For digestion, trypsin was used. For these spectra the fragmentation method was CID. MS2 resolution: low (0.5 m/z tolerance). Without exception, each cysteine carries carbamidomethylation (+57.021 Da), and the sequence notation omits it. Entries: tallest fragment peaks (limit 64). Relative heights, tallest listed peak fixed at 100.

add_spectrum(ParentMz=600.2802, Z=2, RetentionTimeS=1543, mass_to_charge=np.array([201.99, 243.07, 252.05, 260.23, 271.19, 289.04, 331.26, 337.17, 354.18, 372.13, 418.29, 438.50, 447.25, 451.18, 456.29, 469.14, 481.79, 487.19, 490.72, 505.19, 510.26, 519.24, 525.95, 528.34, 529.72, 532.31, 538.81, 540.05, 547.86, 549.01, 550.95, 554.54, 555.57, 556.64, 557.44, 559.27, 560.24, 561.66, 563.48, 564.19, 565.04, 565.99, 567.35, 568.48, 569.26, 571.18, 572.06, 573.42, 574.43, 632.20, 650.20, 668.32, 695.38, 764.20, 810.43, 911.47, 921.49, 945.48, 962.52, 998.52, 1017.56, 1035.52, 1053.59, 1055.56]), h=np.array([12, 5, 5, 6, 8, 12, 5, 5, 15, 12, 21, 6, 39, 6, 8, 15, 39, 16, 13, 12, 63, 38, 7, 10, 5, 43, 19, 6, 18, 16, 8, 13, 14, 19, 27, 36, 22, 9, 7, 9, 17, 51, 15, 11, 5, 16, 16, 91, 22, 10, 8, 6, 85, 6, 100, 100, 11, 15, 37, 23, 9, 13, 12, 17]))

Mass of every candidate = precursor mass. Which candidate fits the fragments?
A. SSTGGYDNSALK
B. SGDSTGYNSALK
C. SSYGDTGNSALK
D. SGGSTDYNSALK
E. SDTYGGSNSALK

D - SGGSTDYNSALK.

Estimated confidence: 0.99
Explained peaks: 810.43 -> y_7+; 911.47 -> y_8+; 695.38 -> y_6+; 532.31 -> y_5+; 998.52 -> y_9+; 418.29 -> y_4+; 1055.56 -> y_10+; 487.19 -> b_6-H2O+; 1035.52 -> b_11-H2O+; 1053.59 -> b_11+; 505.19 -> b_6+; 372.13 -> b_5-H2O+; 201.99 -> b_3+; 289.04 -> b_4+; 528.34 -> y_10++; 650.20 -> b_7-H2O+; 271.19 -> b_4-H2O+; 456.29 -> y_8++; 260.23 -> y_2+; 764.20 -> b_8-H2O+; 668.32 -> b_7+; 331.26 -> y_3+